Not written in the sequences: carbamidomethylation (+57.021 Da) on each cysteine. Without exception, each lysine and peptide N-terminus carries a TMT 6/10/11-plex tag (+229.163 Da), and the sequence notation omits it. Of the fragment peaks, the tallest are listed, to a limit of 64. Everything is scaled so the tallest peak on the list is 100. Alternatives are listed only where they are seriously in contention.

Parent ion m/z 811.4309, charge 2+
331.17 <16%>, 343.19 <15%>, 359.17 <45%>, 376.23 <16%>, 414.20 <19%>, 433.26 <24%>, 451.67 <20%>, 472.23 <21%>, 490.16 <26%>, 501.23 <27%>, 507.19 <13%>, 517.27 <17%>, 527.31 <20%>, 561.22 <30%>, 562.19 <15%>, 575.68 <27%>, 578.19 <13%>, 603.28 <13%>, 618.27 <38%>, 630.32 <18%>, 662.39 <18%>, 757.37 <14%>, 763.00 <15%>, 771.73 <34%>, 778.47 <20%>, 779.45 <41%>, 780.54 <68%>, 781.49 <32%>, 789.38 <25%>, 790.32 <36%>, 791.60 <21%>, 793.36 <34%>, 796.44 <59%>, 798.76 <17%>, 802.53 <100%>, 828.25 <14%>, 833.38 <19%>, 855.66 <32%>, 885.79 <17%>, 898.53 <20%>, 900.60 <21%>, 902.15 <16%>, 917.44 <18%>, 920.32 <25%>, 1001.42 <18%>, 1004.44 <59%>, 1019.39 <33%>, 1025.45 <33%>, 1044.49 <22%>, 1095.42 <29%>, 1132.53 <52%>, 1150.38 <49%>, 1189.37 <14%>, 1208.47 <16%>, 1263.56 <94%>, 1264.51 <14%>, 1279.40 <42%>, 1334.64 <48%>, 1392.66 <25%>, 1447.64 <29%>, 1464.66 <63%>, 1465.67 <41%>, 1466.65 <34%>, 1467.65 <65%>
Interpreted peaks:
- 472.23: y4
- 603.28: y5
- 789.38: y7
- 917.44: y8
- 1004.44: y9
- 1132.53: y10
- 1263.56: y11
- 490.16: b2
- 618.27: b3
- 833.38: b5
- 920.32: b6
- 1019.39: b7
- 1150.38: b8
- 1334.64: b10
- 1447.64: b11
- 1001.42: b7-H2O
- 331.17: a1
- 359.17: y3 or b1
- 802.53: p-H2O++
- 1264.51: y11 isotope
Top hit: EMQSQSVMLALR - firm
Modifications: only the fixed ones | Formula: C65[13C]4H121N18[15N]O21S2 | Precursor mass error: -3.6 ppm | Matched intensity: 38% | Bond coverage: 10 of 11 | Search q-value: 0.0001 | Stretches of unproven order: L9-A10

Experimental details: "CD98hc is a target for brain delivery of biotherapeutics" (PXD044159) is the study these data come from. Biological source: Homo sapiens. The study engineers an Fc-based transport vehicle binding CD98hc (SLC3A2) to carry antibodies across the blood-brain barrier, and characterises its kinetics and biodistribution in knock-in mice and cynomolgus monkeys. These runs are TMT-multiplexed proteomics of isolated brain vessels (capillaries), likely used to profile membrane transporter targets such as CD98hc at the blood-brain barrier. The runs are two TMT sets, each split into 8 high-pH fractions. Brain capillaries lysed in DDM buffer, sonicated, reduced/alkylated, TCA-precipitated, LysC/trypsin digested, TMT 10-plex labelled, pooled, high-pH reversed-phase fractionated into 8 fractions; LC-MS2/MS3 on Orbitrap Fusion. Protein cleavage by trypsin. Precursors were fragmented using CID; instrument: Orbitrap Fusion. Low-resolution MS/MS; allow 0.5 m/z on fragment masses.